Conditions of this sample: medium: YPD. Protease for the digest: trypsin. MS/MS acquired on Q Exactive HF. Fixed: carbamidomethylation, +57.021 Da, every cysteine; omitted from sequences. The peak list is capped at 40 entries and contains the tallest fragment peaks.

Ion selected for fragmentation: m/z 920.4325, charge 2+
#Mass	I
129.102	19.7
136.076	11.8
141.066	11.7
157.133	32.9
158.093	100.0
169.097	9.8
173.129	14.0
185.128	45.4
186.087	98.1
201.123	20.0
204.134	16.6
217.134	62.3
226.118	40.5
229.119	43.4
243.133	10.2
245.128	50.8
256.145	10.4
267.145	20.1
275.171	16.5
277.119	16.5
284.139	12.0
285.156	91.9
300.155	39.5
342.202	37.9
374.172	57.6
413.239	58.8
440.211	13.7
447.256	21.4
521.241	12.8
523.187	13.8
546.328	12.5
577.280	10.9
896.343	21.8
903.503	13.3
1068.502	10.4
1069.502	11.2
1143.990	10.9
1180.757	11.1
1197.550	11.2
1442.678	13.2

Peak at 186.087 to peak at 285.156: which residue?
The gap comes to 99.069. The residue that fits is valine (V), residue mass 99.068.

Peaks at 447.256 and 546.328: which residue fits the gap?
It works out to 99.072, which fits valine (V) (residue mass 99.068).

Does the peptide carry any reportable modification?
None to report.

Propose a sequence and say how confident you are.
NAVNPFEFMEDVATAGK
Match probability: 0.99

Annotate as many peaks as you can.
158.09 a2; 186.09 b2; 285.16 b3; 374.17 internal PFE; 447.26 y5; 267.15 b3-H2O; 129.10 y1-H2O; 204.13 y2; 275.17 y3; 523.19 internal FMED; 521.24 internal PFEF; 546.33 y6; 1069.50 y10 isotope; 1197.55 y11; 1068.50 y10

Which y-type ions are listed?
y2, y3, y5, y6, y10 and y11.

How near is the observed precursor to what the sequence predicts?
Since the calculated m/z is 920.4327, the error works out to -0.2 ppm.